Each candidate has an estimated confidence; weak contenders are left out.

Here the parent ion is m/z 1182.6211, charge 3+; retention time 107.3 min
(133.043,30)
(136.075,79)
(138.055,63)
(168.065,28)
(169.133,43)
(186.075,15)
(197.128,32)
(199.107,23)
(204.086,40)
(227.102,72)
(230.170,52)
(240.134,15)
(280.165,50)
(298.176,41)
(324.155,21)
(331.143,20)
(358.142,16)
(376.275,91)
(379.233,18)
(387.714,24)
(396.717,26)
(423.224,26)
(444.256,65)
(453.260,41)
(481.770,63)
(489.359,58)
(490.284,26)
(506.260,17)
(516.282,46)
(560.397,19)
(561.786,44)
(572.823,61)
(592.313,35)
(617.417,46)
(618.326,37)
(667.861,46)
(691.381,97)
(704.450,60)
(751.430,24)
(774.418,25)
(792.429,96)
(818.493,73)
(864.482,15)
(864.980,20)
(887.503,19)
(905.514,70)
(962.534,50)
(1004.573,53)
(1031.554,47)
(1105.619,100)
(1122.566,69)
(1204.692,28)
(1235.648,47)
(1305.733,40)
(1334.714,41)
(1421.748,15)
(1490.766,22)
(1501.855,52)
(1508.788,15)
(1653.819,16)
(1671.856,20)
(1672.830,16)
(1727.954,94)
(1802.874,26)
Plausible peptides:
1. [TMT6plex]-SSSTVTLGC[Carbamidomethyl]LVSSYM[Oxidation]PEPVTVTWNSGALK[TMT6plex] (90%)
Modified residues: a TMT 6/10/11-plex tag on the N-terminus, carbamidomethylation on C9, oxidation on M15 and a TMT 6/10/11-plex tag on K29; Precursor mass error: +6.1 ppm; Bond coverage: 23 of 28; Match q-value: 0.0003; Precursor neutral mass: 3544.841 Da
Peak identities:
  133.043 Imm-C(cam)
  136.075 Imm-Y
  169.133 int(PV-CO)
  197.128 int(PV)
  199.107 int(PE-CO)
  227.102 int(PE)
  230.170 cleaved tag
  280.165 int(PVT-H2O)
  298.176 int(PVT)
  324.155 int(PEP)
  331.143 int(LGC[Carbamidomethyl])
  376.275 y1
  423.224 int(PEPV)
  489.359 y2
  560.397 y3
  592.313 b4
  617.417 y4
  691.381 b5
  704.450 y5
  751.430 y12++
  774.418 b6-H2O
  792.429 b6
  818.493 y6
  864.482 y14++
  864.980 y14++ isotope
  887.503 b7-H2O
  905.514 b7
  962.534 b8
  1004.573 y7
  1105.619 y8
  1122.566 b9
  1204.692 y9
  1235.648 b10
  1305.733 y10
  1334.714 b11
  1421.748 b12
  1490.766 b13-H2O
  1501.855 y12
  1508.788 b13
  1671.856 b14
  1727.954 y14

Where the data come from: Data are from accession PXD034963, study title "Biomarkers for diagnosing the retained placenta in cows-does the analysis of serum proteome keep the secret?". Source species: Bos taurus. Conditions of this sample: material: serum; time: 12-24 h after calving; mixed groups: retained placenta and physiologic puerperium samples plus pooled internal standard. Enzyme used for proteolysis: trypsin. Acquired on Q Exactive.